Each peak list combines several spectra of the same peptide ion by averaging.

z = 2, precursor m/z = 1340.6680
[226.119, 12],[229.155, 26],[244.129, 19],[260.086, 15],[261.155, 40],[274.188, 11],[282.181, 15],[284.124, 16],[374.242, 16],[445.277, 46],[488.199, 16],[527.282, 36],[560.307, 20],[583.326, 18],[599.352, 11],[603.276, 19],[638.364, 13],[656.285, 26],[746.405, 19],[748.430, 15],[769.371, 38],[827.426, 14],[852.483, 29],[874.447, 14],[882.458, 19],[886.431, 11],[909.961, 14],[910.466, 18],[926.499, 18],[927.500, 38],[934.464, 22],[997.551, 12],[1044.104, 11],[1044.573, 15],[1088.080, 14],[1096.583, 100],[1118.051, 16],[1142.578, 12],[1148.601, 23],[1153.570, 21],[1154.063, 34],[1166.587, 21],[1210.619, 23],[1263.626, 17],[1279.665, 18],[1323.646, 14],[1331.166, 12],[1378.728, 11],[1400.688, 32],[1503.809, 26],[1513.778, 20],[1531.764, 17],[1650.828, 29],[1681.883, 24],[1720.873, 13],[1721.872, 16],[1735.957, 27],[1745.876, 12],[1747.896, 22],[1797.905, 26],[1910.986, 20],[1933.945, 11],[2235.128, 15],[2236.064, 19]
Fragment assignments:
mz,ion
261.155,y2 +NK
374.242,y3 +I
445.277,y4 +A
560.307,y5 +D
746.405,y7 +SV
934.464,y9 +GM
1148.601,y11 +TL
1263.626,y12 +D
1400.688,y13 +H
1513.778,y14 +L
1650.828,y15 +H
260.086,b3 +SGD
488.199,b5 +ID
656.285,b7 +PA
769.371,b8 +I
882.458,b9 +I
2236.064,b21
1154.063,b22++ +A
244.129,y2-NH3
1088.080,y20-H2O++
282.181,int(PAI)
284.124,int(DPA)
Matches: {"SGDIDPAIIF[Deamidated]HLHDTLGMSVDAINK": "99%"}
Calculated mass: 2679.3214 Da
Intensity explained: 38%
Taxon: Escherichia coli
Residues whose order the peaks leave open: S1-D3, I4-D5, P6-A7, T15-L16, G17-M18, S19-V20, N24-K25

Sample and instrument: Sample origin: Escherichia coli. Fragmentation was carried out by HCD.